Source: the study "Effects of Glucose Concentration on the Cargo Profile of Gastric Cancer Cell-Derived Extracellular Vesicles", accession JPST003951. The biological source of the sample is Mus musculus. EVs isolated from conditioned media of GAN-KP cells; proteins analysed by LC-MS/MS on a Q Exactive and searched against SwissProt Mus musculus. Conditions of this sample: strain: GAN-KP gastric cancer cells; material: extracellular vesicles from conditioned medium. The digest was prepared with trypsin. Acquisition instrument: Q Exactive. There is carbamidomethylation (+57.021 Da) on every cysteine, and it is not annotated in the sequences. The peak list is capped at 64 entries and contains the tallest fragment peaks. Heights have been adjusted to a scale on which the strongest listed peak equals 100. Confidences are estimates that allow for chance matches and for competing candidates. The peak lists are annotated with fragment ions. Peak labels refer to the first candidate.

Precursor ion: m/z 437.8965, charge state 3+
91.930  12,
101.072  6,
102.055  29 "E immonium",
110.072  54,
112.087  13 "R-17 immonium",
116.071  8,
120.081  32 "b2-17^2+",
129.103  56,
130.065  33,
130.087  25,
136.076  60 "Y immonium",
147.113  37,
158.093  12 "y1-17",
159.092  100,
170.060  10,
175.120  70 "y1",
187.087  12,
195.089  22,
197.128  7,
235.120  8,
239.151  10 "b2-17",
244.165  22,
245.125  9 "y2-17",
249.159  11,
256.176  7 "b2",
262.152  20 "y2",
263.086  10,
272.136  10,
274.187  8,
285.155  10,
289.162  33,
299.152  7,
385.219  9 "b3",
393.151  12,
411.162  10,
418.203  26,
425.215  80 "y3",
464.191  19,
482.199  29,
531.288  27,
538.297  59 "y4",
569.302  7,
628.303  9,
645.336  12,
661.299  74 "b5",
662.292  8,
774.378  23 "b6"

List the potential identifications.
#1 VREM(ox)ELIYSR - 99%

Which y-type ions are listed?
y1, y2, y3 and y4.

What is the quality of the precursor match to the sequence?
Against the calculated m/z of 437.8957, the error is +1.8 ppm.

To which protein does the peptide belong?
Major vault protein (Mvp, Q9EQK5), residues 765 to 774.

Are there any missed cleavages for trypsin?
1, C-terminal to R2.